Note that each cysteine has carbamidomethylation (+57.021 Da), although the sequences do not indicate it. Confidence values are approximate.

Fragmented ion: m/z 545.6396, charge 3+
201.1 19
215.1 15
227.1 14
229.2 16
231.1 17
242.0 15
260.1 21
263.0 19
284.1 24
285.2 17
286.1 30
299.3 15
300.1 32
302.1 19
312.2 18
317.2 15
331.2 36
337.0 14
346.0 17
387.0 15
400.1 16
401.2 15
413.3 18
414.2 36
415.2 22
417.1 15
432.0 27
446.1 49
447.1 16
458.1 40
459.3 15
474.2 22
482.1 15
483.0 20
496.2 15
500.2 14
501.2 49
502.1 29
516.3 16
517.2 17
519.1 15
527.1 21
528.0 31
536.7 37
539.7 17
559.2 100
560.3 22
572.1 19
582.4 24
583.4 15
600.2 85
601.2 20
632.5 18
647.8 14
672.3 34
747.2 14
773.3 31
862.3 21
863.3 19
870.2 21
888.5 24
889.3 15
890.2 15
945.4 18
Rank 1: KAVDSVFDTILDALK (99%)
Matched intensity: 41%
Backbone bonds with an ion: 10 of 14
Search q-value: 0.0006
From protein: DNA-binding protein HU 1 (hbs, P08821)
Measured neutral mass: 1633.897 Da
Order taken from the database: K1-D4, L14-K15
Labelled peaks:
201.1 19 unassigned
215.1 15 unassigned
227.1 14 unassigned
229.2 16 unassigned
231.1 17 unassigned
242.0 15 unassigned
260.1 21 y2
263.0 19 unassigned
284.1 24 unassigned
285.2 17 unassigned
286.1 30 unassigned
299.3 15 unassigned
300.1 32 unassigned
302.1 19 unassigned
312.2 18 unassigned
317.2 15 unassigned
331.2 36 y3
337.0 14 unassigned
346.0 17 unassigned
387.0 15 unassigned
400.1 16 unassigned
401.2 15 unassigned
413.3 18 unassigned
414.2 36 b4
415.2 22 unassigned
417.1 15 unassigned
432.0 27 unassigned
446.1 49 y4
447.1 16 y4 iso1
458.1 40 unassigned
459.3 15 unassigned
474.2 22 unassigned
482.1 15 b9^2+
483.0 20 unassigned
496.2 15 unassigned
500.2 14 unassigned
501.2 49 b5
502.1 29 unassigned
516.3 16 unassigned
517.2 17 unassigned
519.1 15 unassigned
527.1 21 unassigned
528.0 31 unassigned
536.7 37 unassigned
539.7 17 precursor-H2O^3+
559.2 100 y5
560.3 22 y5 iso1
572.1 19 unassigned
582.4 24 unassigned
583.4 15 unassigned
600.2 85 b6
601.2 20 b6 iso1
632.5 18 unassigned
647.8 14 unassigned
672.3 34 y6
747.2 14 unassigned
773.3 31 y7
862.3 21 b8
863.3 19 unassigned
870.2 21 unassigned
888.5 24 y8
889.3 15 y8 iso1
890.2 15 unassigned
945.4 18 b9-H2O

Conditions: The sample was prepared from Bacillus subtilis subsp. subtilis NCIB 3610 = ATCC 6051 = DSM 10. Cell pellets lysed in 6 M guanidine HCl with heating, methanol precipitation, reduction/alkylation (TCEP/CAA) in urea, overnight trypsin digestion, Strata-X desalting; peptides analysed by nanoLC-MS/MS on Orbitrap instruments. Conditions of this sample: strain: NCIB 3610; material: pellicle biofilm cells; time: 28 h. Protease used: trypsin. The experiment used HCD for fragmentation. The fragment scans are low resolution (about ±0.5 m/z).